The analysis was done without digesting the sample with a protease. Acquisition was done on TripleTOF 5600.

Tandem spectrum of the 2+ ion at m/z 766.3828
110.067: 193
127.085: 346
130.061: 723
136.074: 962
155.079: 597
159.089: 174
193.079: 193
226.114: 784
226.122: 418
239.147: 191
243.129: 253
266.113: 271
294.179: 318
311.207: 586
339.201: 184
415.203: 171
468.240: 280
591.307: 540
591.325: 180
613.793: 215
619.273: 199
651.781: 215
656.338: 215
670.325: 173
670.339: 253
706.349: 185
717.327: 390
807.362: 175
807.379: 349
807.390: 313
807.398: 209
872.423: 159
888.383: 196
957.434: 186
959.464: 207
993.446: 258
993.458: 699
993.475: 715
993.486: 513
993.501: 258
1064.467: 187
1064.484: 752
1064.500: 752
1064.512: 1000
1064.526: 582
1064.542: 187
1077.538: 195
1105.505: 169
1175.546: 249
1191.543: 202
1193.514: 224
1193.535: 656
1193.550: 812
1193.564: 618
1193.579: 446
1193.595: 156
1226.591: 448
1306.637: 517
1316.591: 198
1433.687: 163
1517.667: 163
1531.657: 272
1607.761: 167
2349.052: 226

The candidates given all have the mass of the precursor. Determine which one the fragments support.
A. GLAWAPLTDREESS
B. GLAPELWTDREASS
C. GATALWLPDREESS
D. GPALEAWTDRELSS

Selected: D, GPALEAWTDRELSS. In terms of matched b and y ions, the counts are 2 for A, 6 for B, 2 for C and 15 for D.

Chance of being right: 0.99
Peak identities:
  127.09 a2
  155.08 b2
  159.09 W immonium
  193.08 y2
  226.12 b3
  311.21 a4
  339.20 b4
  468.24 b5
  591.31 y5
  613.79 b11++
  670.34 b12++
  706.35 y6
  807.38 y7
  993.46 y8
  1064.50 y9
  1175.55 y10-H2O
  1193.55 y10
  1226.59 b11
  1306.64 y11